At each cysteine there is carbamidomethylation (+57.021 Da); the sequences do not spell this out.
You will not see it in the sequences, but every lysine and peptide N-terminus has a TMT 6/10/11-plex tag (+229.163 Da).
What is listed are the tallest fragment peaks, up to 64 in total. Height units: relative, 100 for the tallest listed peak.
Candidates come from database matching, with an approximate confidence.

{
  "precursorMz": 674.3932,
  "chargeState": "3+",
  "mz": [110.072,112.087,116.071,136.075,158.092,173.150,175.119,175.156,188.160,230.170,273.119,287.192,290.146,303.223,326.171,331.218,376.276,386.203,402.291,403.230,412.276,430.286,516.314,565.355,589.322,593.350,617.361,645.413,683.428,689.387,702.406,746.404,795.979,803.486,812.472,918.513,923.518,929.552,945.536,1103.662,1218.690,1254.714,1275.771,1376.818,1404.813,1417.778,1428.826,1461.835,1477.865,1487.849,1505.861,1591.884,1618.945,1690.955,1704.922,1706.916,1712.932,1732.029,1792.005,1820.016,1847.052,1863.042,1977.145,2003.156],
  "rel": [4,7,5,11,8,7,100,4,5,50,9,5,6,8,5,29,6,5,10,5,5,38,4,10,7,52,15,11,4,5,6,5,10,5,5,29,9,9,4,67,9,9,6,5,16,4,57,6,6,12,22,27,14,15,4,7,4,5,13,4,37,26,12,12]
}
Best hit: TVYPLDKETIIDR - 99%
Elemental formula: C86[13C]8H155N19[15N]2O27; Backbone bonds with an ion: 11 of 12; Measured neutral mass: 2020.158 Da; Order taken from the database: P4-L5
Ions assigned: [(175.119, "y1"), (1103.662, "y7"), (1428.826, "y10"), (593.350, "b3"), (230.170, "whole tag"), (430.286, "b2"), (1847.052, "b12"), (918.513, "b6"), (331.218, "b1"), (1591.884, "y11"), (1505.861, "b9"), (1404.813, "b8"), (1690.955, "y12"), (617.361, "y5"), (1618.945, "b10"), (1487.849, "b9-H2O"), (136.075, "imm Y"), (565.355, "a3"), (402.291, "a2"), (273.119, "y2-NH3"), (1218.690, "y8"), (303.223, "a1"), (158.092, "y1-NH3"), (112.087, "imm R-NH3"), (1275.771, "b7"), (1477.865, "a9"), (290.146, "y2"), (803.486, "b5"), (403.230, "y3"), (326.171, "int PLD"), (812.472, "int PLDKE"), (386.203, "y3-NH3"), (746.404, "y6"), (1732.029, "b11"), (412.276, "b2-H2O"), (1376.818, "a8"), (516.314, "y4"), (683.428, "int PLDK")]

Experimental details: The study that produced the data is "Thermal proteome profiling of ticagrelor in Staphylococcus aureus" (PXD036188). The biological source of the sample is Staphylococcus aureus. Protease for the digest: trypsin. Acquisition was done on Q Exactive.